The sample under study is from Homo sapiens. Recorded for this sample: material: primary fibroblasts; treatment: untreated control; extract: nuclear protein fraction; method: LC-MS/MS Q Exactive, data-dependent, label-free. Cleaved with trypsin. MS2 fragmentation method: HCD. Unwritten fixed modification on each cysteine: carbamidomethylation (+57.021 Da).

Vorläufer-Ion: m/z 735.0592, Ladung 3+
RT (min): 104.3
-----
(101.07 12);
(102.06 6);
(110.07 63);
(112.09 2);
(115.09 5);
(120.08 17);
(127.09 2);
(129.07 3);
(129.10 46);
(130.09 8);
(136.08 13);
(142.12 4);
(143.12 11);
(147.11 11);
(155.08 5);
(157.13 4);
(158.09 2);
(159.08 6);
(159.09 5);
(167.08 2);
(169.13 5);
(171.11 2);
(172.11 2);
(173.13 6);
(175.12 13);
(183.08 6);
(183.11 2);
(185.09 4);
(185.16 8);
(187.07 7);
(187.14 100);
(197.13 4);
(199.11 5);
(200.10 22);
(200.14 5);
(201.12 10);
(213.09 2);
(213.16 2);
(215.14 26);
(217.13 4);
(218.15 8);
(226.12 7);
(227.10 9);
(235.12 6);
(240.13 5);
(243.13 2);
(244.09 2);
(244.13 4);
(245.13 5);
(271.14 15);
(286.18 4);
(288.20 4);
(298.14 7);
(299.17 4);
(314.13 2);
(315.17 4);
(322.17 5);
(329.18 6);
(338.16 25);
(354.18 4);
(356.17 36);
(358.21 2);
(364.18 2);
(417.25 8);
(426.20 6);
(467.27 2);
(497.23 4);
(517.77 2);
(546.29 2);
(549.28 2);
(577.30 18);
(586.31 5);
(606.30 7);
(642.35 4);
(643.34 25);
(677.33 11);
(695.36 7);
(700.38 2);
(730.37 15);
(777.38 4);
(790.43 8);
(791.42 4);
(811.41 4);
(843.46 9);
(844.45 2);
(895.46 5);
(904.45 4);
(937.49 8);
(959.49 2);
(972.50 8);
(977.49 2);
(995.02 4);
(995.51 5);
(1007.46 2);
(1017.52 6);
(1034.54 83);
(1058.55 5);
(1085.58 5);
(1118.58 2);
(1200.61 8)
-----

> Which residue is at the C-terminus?
Lysine, written K.

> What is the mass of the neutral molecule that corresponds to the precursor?
The value is 2202.156 Da, the product of (m/z − 1.00728) and 3.

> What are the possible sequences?
TIAQAVYGAKDIELSPEAQAK (near certain)

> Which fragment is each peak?
101.07: immonium Q
102.06: immonium E
129.10: y1-H2O
130.09: y1-NH3
136.08: immonium Y
147.11: y1
187.14: a2
197.13: b2-H2O
200.14: y2-H2O
201.12: y2-NH3
215.14: b2
218.15: y2
271.14: int AQA
286.18: b3
298.14: int PEA
299.17: int QAV
314.13: int SPE
315.17: int AKD
322.17: y6 2+
329.18: y3-NH3
417.25: y4
426.20: int PEAQ
467.27: b5-H2O
497.23: int PEAQA
546.29: y5
643.34: y6
700.38: y13 2+
730.37: y7
843.46: y8
959.49: y18 2+
972.50: y9
995.02: y19 2+
995.51: y19 2+ iso1
1085.58: y10
1118.58: b11
1200.61: y11

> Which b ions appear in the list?
b2, b3 and b11.

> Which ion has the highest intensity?
The ion a2 gives the peak at m/z 187.14; it corresponds to the first 2 residues (TI), charge 1+, minus CO.

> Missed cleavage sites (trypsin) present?
The chain stayed uncut after K10, which makes 1.